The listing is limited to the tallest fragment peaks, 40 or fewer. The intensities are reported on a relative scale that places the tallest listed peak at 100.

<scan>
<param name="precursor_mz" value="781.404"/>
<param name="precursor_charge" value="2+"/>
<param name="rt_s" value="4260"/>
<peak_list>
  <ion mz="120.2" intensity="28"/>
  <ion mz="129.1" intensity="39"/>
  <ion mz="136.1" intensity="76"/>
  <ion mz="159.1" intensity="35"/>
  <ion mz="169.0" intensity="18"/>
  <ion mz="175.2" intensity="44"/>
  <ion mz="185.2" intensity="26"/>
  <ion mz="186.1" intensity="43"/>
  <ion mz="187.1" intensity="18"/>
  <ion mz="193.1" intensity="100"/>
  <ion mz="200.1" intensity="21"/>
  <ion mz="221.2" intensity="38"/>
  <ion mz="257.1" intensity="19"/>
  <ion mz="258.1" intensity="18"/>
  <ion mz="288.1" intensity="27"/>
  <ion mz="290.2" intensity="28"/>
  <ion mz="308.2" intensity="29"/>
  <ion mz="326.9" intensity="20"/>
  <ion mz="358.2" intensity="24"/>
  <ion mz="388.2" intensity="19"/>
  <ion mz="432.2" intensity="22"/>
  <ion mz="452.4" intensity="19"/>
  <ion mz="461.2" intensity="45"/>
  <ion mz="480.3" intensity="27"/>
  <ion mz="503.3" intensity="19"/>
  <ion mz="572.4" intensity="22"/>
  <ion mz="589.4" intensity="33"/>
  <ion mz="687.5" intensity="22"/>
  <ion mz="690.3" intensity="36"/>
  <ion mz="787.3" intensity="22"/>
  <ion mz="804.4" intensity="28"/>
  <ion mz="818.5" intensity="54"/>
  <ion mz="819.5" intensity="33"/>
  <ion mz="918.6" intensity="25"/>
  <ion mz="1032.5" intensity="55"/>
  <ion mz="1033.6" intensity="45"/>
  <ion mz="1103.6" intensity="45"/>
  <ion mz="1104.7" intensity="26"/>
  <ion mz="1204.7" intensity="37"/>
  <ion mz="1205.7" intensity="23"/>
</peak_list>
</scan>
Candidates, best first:
1) GQATTADVMALAGTVR, firm
PTMs: none | Molecular formula: C64H112N20O23S | Intensity explained: 41% | Bond coverage: 10 of 15
Identified fragments:
b2-NH3	169.0
y1	175.2
b2	186.1
b3	257.1
b4	358.2
y4	432.2
y5	503.3
y7	687.5
y8	818.5
y8 M+1	819.5
y10	1032.5
y10 M+1	1033.6
y11	1103.6
y11 M+1	1104.7
y12	1204.7
y12 M+1	1205.7

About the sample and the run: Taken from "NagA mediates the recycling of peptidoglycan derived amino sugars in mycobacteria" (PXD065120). The sample analysed here came from Mycolicibacterium smegmatis. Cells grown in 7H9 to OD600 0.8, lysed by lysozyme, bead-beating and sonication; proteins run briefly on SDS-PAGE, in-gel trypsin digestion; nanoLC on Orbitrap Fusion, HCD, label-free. Sample conditions: material: whole cells; medium: Middlebrook 7H9; time: mid-exponential phase (OD600 0.8); genotype: nagA deletion mutant. The proteins had been digested by trypsin. Spectra from Orbitrap Fusion. Fragments were measured at unit resolution, so match them within 0.5 m/z.